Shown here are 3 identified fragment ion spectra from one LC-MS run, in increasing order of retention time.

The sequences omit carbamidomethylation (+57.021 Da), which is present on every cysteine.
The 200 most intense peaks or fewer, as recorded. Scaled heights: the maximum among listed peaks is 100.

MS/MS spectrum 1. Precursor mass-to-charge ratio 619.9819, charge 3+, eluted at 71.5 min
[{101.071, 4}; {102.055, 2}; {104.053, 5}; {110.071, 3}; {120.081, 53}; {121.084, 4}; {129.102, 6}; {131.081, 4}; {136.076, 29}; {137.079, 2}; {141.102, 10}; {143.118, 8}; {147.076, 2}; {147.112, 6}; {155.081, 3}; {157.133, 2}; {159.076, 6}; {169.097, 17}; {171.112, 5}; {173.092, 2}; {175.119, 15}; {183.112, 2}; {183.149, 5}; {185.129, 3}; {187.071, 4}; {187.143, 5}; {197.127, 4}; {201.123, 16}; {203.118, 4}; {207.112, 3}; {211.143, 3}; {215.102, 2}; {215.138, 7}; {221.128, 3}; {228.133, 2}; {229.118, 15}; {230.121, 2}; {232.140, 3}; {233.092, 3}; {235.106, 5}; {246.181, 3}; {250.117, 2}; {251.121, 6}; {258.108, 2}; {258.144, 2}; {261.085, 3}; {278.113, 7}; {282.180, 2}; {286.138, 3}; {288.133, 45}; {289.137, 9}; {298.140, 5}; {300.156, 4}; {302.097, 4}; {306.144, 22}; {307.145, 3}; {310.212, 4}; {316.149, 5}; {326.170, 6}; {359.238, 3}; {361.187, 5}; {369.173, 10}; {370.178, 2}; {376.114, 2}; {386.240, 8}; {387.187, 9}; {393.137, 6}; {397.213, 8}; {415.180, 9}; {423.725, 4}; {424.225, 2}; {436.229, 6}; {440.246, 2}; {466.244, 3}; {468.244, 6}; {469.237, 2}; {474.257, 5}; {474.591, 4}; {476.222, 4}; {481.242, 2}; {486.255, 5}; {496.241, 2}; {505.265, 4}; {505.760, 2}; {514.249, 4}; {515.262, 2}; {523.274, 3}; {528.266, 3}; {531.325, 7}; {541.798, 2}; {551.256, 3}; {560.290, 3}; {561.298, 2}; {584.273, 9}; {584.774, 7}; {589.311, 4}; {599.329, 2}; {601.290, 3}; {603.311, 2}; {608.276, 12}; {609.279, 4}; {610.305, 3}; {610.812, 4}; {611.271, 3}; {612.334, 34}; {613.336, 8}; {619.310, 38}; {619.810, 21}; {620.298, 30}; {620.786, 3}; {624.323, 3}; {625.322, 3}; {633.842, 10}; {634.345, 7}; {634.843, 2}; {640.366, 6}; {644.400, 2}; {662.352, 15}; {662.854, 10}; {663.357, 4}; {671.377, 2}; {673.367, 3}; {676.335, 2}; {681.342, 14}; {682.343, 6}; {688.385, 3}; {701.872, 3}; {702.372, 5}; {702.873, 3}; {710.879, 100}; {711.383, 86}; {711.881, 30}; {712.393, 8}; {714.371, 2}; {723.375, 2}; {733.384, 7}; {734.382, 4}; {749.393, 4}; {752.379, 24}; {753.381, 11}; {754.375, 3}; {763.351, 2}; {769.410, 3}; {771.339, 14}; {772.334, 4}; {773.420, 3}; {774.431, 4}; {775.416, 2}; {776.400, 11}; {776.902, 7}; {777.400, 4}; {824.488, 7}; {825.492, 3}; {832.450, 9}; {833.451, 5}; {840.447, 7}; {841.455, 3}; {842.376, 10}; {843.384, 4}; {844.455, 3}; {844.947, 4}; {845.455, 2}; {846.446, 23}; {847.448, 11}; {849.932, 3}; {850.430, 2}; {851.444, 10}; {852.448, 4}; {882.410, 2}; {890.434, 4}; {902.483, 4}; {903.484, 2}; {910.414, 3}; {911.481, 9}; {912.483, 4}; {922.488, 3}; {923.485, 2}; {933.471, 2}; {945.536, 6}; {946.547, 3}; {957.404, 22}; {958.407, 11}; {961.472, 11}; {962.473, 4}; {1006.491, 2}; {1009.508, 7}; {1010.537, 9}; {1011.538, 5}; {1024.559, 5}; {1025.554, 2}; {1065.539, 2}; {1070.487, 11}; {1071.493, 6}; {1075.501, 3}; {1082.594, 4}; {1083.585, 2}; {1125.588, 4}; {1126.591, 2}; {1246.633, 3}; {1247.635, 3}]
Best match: ASFMPGPSHLVSDKLDR at M+1
Probability correct: 99%
Competing matches: nothing close
Labelled peaks: 175.119 y1, 531.325 y4, 733.384 y6, 832.450 y7, 945.536 y8, 1082.594 y9, 541.798 y9++, 633.842 y11++, 662.352 y12++, 710.879 y13++, 776.400 y14++, 849.932 y15++, 159.076 b2, 306.144 b3, 701.872 y13-H2O++, 702.372 y13-NH3++, 288.133 b3-H2O, 131.081 a2, 476.222 internal PGPSH, 589.311 internal PGPSHL, 104.053 immonium M, 110.071 immonium H, 120.081 immonium F, 121.084 immonium F iso1, 289.137 b3-H2O iso1, 307.145 b3 iso1, 634.345 y11++ iso1, 634.843 y11++ iso2, 662.854 y12++ iso1, 663.357 y12++ iso2, 702.873 y13-NH3++ iso1, 711.383 y13++ iso1, 711.881 y13++ iso2, 734.382 y6 iso1, 776.902 y14++ iso1, 777.400 y14++ iso2, 833.451 y7 iso1, 850.430 y15++ iso1, 946.547 y8 iso1

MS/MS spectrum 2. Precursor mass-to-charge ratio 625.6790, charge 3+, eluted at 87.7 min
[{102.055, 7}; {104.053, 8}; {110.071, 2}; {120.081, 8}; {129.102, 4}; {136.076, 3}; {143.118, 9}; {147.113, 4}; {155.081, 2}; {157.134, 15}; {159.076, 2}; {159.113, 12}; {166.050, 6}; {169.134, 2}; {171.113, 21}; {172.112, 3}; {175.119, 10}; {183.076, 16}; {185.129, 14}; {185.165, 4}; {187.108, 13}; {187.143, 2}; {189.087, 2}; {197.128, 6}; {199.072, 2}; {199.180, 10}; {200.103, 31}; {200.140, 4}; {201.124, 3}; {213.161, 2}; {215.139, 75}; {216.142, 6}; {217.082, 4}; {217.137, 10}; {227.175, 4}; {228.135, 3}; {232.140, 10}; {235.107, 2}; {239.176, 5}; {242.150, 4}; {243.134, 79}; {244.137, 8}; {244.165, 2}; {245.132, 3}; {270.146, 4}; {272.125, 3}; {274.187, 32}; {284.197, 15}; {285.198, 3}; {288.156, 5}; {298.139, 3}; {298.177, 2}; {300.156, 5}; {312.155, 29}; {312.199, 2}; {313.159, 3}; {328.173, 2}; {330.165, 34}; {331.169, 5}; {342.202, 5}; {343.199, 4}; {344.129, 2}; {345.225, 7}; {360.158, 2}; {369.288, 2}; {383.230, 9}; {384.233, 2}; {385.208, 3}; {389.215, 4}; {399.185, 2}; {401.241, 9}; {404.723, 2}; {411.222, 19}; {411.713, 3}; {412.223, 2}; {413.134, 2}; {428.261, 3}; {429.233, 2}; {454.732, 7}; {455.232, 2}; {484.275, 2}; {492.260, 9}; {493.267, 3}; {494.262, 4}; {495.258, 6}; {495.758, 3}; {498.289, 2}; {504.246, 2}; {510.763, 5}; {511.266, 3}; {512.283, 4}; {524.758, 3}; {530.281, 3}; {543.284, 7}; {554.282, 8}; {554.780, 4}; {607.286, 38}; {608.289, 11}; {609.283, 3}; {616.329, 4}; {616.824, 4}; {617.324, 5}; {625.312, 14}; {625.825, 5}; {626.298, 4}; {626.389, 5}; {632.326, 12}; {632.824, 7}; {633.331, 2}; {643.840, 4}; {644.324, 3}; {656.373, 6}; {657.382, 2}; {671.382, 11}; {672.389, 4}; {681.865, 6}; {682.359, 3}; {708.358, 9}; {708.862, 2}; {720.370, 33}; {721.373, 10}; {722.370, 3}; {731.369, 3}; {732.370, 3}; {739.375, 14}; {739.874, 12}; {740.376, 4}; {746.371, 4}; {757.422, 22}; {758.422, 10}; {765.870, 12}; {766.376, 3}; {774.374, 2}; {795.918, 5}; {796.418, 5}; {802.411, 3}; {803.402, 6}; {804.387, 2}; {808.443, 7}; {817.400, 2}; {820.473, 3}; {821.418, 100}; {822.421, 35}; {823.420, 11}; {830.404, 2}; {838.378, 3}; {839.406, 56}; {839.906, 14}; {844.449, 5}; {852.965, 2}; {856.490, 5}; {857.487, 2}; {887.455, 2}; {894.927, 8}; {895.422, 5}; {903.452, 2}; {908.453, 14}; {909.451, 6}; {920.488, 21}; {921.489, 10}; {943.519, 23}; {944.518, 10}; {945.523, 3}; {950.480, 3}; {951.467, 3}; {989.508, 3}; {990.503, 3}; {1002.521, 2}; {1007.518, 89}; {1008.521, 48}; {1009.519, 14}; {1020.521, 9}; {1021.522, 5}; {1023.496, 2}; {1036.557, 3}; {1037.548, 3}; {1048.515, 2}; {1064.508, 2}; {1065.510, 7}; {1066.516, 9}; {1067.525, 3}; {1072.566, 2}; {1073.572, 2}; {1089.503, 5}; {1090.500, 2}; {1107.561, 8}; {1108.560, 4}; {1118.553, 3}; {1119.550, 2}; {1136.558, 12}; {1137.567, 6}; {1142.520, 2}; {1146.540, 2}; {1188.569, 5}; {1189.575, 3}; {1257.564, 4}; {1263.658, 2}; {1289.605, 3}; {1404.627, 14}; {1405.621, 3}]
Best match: VALIDVGVSPDHPNLATR at M+1
Probability correct: 90%
Competing matches: nothing close
Labelled peaks: 175.119 y1, 671.382 y6, 808.443 y7, 404.723 y7++, 1020.521 y9, 510.763 y9++, 1107.561 y10, 554.282 y10++, 1263.658 y12, 632.326 y12++, 681.865 y13++, 739.375 y14++, 795.918 y15++, 171.113 b2, 284.197 b3, 1002.521 y9-H2O, 143.118 a2, 110.071 immonium H, 285.198 b3 iso1, 511.266 y9++ iso1, 554.780 y10++ iso1, 632.824 y12++ iso1, 633.331 y12++ iso2, 672.389 y6 iso1, 739.874 y14++ iso1, 740.376 y14++ iso2, 796.418 y15++ iso1, 1021.522 y9 iso1, 1108.560 y10 iso1

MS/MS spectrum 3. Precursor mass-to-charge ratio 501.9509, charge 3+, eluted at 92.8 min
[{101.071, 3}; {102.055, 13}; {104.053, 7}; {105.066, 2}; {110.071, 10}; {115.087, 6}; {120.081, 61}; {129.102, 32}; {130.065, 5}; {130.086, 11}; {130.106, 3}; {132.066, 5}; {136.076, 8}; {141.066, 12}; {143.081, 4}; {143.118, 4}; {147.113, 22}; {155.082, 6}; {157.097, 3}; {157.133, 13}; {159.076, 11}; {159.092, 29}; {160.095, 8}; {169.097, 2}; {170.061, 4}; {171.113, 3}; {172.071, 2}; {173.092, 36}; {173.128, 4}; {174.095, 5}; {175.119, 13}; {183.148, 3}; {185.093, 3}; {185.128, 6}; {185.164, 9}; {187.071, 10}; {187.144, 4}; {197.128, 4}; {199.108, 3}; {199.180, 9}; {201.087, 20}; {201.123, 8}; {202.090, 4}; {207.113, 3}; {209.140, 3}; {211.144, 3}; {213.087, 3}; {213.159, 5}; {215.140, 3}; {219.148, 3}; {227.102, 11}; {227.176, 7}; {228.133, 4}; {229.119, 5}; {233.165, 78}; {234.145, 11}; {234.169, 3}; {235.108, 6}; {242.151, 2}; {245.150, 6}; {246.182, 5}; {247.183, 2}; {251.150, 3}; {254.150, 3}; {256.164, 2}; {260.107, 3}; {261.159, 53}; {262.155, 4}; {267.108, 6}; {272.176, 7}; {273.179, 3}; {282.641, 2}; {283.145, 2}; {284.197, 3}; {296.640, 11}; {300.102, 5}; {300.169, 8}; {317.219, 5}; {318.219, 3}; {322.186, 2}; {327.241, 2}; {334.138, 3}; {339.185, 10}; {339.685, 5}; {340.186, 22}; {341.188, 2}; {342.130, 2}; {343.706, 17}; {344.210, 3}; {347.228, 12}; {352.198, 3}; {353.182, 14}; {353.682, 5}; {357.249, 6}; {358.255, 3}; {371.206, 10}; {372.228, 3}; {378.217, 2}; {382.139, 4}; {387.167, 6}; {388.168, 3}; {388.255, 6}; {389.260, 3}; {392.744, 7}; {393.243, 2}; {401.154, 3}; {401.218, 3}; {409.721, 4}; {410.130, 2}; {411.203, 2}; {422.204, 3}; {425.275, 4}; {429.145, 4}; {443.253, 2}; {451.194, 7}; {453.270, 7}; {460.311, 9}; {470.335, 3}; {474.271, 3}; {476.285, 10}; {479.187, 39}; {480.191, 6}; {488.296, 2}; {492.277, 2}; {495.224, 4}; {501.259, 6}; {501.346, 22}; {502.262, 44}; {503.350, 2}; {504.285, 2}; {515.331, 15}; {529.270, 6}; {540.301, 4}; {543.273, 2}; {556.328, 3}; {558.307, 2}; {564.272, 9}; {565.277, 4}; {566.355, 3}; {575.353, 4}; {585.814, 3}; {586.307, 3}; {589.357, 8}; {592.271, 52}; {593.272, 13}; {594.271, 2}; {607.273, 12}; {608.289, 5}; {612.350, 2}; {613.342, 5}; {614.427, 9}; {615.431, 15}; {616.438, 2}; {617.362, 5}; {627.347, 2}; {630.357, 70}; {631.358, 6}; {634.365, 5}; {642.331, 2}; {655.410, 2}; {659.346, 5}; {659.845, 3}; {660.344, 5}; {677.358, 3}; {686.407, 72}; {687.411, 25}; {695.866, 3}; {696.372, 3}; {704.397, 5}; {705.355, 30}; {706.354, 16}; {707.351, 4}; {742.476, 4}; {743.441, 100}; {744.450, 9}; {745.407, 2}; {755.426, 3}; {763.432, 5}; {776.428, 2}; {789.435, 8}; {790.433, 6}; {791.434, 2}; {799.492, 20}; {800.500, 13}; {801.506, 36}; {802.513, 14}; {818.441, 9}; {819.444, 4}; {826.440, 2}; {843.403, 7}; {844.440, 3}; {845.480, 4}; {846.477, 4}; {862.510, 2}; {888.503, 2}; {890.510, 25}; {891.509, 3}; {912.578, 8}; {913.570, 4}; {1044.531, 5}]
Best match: PDEHIILPEIISK
Probability correct: 99%
Competing matches: nothing close
Labelled peaks: 147.113 y1, 234.145 y2, 347.228 y3, 460.311 y4, 589.357 y5, 686.407 y6, 343.706 y6++, 799.492 y7, 912.578 y8, 213.087 b2, 342.130 b3, 479.187 b4, 592.271 b5, 296.640 b5++, 705.355 b6, 353.182 b6++, 818.441 b7, 409.721 b7++, 1044.531 b9, 129.102 y1-H2O, 130.086 y1-NH3, 185.093 a2, 451.194 a4, 677.358 a6, 340.186 internal LPE, 453.270 internal ILPE, 540.301 internal PEIIS, 102.055 immonium E, 110.071 immonium H, 130.106 y1-H2O iso1, 341.188 internal LPE iso1, 344.210 y6++ iso1, 353.682 b6++ iso1, 480.191 b4 iso1, 593.272 b5 iso1, 594.271 b5 iso2, 687.411 y6 iso1, 706.354 b6 iso1, 800.500 y7 iso1, 819.444 b7 iso1

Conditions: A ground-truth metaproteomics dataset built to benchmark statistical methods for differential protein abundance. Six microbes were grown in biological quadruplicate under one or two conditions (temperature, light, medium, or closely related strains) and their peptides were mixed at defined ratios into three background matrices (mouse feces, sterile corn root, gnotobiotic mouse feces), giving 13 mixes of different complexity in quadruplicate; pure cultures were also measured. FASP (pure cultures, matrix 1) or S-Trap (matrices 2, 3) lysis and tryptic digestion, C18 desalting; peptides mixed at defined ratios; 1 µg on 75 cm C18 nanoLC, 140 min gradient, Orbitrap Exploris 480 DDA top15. Protease for the digest: trypsin. The instrument was Orbitrap Exploris 480, and the fragmentation method was HCD.